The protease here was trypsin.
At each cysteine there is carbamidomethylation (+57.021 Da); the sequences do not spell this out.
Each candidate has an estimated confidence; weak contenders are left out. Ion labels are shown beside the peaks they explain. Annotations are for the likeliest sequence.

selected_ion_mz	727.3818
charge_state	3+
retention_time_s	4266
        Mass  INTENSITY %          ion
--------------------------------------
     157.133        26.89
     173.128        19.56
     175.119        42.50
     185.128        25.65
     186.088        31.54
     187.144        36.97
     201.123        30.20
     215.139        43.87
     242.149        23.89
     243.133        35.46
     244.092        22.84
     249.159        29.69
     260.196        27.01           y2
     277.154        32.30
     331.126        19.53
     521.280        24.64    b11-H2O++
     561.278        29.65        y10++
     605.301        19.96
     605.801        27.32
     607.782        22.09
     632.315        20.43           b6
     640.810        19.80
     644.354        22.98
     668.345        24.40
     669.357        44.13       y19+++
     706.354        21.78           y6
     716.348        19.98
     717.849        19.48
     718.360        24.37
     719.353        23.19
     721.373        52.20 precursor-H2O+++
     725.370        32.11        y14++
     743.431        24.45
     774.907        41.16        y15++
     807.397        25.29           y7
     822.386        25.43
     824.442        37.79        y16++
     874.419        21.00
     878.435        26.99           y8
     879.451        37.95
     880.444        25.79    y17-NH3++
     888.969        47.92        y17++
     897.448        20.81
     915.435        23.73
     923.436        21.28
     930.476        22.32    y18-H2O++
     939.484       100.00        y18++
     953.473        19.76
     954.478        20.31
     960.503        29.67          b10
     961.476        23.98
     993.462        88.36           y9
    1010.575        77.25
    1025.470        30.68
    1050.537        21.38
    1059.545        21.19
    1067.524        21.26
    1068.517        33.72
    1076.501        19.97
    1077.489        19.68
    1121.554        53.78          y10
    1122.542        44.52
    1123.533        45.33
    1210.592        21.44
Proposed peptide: SSKTEVVASAVKDATNSMNIK - 0.99
Calculated mass: 2179.1154 Da
Mass error: +3.7 ppm
Intensity explained: 38%
Stretches of unproven order: A8-A10, N16-N19, I20-K21